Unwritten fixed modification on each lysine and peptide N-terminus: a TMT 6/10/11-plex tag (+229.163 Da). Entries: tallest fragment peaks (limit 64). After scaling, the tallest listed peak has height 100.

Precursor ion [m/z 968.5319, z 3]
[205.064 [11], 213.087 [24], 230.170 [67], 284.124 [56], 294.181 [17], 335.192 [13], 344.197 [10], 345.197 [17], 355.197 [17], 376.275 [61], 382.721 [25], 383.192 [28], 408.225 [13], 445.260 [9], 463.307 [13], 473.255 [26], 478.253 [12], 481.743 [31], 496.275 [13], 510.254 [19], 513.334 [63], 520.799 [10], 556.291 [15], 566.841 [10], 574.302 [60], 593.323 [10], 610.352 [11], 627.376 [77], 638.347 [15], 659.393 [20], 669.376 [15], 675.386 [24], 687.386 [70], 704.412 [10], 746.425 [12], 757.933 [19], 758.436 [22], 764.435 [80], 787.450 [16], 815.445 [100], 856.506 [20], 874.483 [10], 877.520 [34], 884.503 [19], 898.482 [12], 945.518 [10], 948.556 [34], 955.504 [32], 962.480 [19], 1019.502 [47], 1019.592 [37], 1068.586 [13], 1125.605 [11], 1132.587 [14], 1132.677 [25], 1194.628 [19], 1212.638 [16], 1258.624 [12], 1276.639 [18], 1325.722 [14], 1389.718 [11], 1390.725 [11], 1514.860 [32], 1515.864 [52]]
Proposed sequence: DGATLQM(ox)GIGSIPDAVLAALHNHK
ID confidence: 0.99
Calculated monoisotopic mass: 2902.5741 Da; Share of listed intensity explained: 83%; Bond coverage: 18 of 23; Protein match: GM14349p (anon-WO0153538.36, Q9VAC1); Protein's organism: Drosophila melanogaster; Measured neutral mass: 2902.574 Da; Order not shown by the fragments: G2-A3, G10-S11, P13-V16
Assigned peaks:
376.275: y1
513.334: y2
627.376: y3
764.435: y4
382.721: y4 2+
877.520: y5
948.556: y6
1019.592: y7
1132.677: y8
566.841: y8 2+
1514.860: y12
757.933: y12 2+
345.197: b1
473.255: b3
574.302: b4
687.386: b5
815.445: b6
962.480: b7
1019.502: b8
1132.587: b9
1276.639: b11
1389.718: b12
610.352: y3-NH3
746.425: y4-H2O
556.291: b4-H2O
669.376: b5-H2O
898.482: b7-CH4SO
955.504: b8-CH4SO
1068.586: b9-CH4SO
1125.605: b10-CH4SO
1212.638: b11-CH4SO
1258.624: b11-H2O
1325.722: b12-CH4SO
445.260: a3
659.393: a5
787.450: a6
205.064: internal-M(ox)G
213.087: internal-PD
284.124: internal-PDA
355.197: internal-GSIP
383.192: internal-PDAV
496.275: internal-PDAVL
230.170: cleaved tag
758.436: y12 2+ M+1
1390.725: b12 M+1
1515.864: y12 M+1

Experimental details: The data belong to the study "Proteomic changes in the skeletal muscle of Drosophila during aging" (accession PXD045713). Organism(s): Drosophila melanogaster. Sample conditions: run type: fraction series; strain: w1118; material: thorax (skeletal muscle), male; mixed conditions: age 1 week and 8 weeks; fraction: 8. Protease for the digest: trypsin. Instrument: Orbitrap Fusion, HCD.